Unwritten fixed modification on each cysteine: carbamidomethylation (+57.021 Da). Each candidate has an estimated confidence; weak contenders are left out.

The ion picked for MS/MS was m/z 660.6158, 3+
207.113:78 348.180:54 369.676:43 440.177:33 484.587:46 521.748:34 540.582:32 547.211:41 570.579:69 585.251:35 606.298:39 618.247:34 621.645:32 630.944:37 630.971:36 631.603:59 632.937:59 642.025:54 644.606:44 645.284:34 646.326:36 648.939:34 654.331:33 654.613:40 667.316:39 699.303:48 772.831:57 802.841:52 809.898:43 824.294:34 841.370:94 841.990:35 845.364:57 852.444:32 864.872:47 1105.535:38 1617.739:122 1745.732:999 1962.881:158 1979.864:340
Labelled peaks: y_5 (667.316), y_9++ (585.251), y_12++ +EM[Oxidation]V (772.831), y_15 +GSG (1745.732), y_16+++ +F (631.603), y_11-H2O++ (699.303), y_15-NH3++ (864.872), b_6-H2O (547.211), a_2 (207.113), precursor-H2O+++ (654.613)
Best candidate: SFGSGEM[Oxidation]VCGERPM[Oxidation]FEK
P(correct): 90%
Modifications: oxidation on M7 and oxidation on M14; Mass error: +1.6 ppm; Explained intensity: 45%; Bonds covered: 5 of 16; Order taken from the database: G3-G5, E6-V8, C9-R12, P13-K17

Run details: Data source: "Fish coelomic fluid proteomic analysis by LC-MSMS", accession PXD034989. Enzymatic digestion was performed using trypsin. Analysis was carried out on timsTOF Pro.